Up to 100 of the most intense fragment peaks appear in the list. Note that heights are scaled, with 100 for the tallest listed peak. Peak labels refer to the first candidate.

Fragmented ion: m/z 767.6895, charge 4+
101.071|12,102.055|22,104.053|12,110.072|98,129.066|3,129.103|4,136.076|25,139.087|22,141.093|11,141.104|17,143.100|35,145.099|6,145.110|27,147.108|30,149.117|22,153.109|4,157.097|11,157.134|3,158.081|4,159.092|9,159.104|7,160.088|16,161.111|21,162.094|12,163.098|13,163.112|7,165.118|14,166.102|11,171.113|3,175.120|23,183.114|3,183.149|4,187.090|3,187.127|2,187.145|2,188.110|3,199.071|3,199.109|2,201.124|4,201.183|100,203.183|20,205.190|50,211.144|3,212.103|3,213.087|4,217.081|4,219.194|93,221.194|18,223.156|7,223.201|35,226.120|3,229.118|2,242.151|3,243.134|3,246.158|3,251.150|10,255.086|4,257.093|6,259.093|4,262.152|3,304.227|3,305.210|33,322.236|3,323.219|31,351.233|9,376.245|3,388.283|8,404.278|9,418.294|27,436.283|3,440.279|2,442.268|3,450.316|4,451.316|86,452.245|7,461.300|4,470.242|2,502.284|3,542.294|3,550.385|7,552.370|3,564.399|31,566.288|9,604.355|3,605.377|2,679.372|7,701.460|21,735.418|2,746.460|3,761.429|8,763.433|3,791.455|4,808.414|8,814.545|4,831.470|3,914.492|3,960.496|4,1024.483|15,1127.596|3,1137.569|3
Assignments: immonium E 102.055, immonium M 104.053, immonium H 110.072, cleaved tag 305.210, y3++ 351.233, y1 451.316, b1 452.245, y2 564.399, b2 566.288, b3 679.372, y3 701.460, precursor-NH3++++ 763.433, b4 808.414, y4 814.545, b6 1024.483, b14++ 1127.596, b7 1137.569
Best match: [iTRAQ8plex]-M[Oxidation]NLESEIEALK[iTRAQ8plex]EELIHLK[iTRAQ8plex]
Est. probability: 99%
Also possible: none in contention
Molecular formula: C115[13C]21H231N32[15N]3O41S
Calculated monoisotopic mass: 3066.7403 Da
Mass error: -3.7 ppm
Protein's organism: Acanthochromis polyacanthus
Neutral mass: 3066.729 Da

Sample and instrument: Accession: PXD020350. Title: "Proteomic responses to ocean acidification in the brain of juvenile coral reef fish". Taxonomy: Acanthochromis polyacanthus. The sample: material: whole brain; time: juvenile, 5 weeks old; extract: protein, tryptic peptides, SCX fractionated; mixed channels: control and elevated CO2 (short-term, long-term, inter-generational) for sensitive and tolerant parental phenotypes. The proteins had been digested by trypsin. The mass spectrometer used for acquisition was Q Exactive HF.